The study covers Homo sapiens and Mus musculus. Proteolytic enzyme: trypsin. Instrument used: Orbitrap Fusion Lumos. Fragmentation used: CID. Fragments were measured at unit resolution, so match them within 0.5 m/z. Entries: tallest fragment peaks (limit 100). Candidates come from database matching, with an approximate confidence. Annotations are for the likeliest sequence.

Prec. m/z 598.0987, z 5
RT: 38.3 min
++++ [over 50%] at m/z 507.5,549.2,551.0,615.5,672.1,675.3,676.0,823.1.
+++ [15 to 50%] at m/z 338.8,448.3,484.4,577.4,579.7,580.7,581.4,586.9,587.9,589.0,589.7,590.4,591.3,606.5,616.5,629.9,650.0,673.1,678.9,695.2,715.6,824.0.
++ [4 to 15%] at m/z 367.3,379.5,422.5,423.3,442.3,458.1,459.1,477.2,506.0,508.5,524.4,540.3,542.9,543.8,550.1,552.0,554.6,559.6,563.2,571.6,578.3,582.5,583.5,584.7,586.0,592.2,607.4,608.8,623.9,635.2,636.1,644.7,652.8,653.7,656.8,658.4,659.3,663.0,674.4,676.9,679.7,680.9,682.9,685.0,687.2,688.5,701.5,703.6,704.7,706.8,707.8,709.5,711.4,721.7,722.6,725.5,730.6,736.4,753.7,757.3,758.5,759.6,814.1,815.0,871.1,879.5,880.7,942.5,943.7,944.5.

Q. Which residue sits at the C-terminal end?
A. The residue is arginine (R).

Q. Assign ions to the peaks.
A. y9++ at 507.5, y4 at 524.4, b15+++ at 549.2, y10++ at 551.0, y11++ at 615.5, y12++ at 672.1, y13++ at 736.4, y6 or b14++ at 758.5, b15++ at 823.1, b16++ at 879.5, b8 at 942.5

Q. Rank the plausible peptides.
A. C(cam)DLRANLVKNGC(cam)GGEIESPASSFHVLR
Posterior probability: 99%

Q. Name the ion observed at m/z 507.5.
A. You are looking at y9++ at m/z 507.5, which corresponds to the last 9 residues (PASSFHVLR), charge 2+.

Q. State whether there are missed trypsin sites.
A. Missed cleavages: 2; C-terminal to R4 and K9.